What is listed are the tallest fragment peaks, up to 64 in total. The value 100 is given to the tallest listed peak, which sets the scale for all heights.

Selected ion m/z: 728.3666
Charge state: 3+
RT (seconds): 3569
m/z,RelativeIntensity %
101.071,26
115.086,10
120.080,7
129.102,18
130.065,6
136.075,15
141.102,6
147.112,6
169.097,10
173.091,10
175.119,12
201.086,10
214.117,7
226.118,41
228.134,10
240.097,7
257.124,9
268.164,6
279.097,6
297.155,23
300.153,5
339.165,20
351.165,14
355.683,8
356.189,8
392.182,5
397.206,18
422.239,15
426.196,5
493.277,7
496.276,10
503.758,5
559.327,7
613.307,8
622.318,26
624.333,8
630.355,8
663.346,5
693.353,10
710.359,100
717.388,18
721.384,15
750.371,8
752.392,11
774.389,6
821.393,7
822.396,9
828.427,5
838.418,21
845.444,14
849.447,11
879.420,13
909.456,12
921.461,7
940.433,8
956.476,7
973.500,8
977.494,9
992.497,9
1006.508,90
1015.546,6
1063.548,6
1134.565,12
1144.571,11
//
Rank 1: AEPQPVAEVQQPAQPGFFSR
Match probability: 0.99
Monoisotopic mass: 2182.0807 Da; Explained intensity: 65%; Bond coverage: 13 of 19; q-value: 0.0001; Protein match: Ribonuclease E (rne, Q9KQG8); Location: 549-568; Taxon: Vibrio cholerae
Ion assignments: 175.119: y1 +R; 613.307: y5; 710.359: y6 +P; 355.683: y6++; 838.418: y7 +Q; 909.456: y8 +A; 1006.508: y9 +P; 503.758: y9++; 1134.565: y10 +Q; 201.086: b2 +AE; 426.196: b4 +PQ; 622.318: b6 +PV; 693.353: b7 +A; 822.396: b8 +E; 921.461: b9 +V; 821.393: y7-NH3; 173.091: a2; 141.102: int(PA-CO); 169.097: int(PA); 226.118: int(PQ); 228.134: int(VQ); 257.124: int(QQ); 268.164: int(PVA); 297.155: int(QPA); 300.153: int(VAE); 356.189: int(VQQ); 397.206: int(PVAE); 422.239: int(PQPV); 493.277: int(PQPVA); 496.276: int(PVAEV); 624.333: int(PVAEVQ); 101.071: immonium Q; 120.080: immonium F

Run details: The sample derives from Vibrio cholerae O1 biovar El Tor str. N16961. Proteolysis: trypsin. Spectra from Q Exactive Plus, fragmentation method HCD.